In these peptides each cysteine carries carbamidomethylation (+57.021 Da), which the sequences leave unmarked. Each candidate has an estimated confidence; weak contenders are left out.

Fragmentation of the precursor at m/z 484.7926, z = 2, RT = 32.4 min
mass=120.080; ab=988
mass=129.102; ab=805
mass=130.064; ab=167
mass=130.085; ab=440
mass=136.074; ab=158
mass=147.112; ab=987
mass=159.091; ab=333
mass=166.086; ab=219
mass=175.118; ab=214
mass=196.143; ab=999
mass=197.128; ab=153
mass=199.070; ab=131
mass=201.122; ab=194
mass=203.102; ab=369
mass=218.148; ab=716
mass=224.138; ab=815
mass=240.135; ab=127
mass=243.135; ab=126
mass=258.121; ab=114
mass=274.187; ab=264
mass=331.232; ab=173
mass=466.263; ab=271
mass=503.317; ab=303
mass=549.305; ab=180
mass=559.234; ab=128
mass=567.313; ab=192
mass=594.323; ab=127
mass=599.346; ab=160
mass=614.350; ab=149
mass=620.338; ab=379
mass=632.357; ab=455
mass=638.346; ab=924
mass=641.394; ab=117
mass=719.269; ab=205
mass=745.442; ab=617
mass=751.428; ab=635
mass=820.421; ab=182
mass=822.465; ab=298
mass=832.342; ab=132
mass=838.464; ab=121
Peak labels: none
Best match: no confident match

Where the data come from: Sample from Caenorhabditis elegans. Sample conditions: material: embryos; treatment: heat stress (26 °C); extract: GFP-Trap immunoprecipitation. Protease for the digest: trypsin. The fragmentation method was HCD, and the measurements were made on Orbitrap Exploris 480.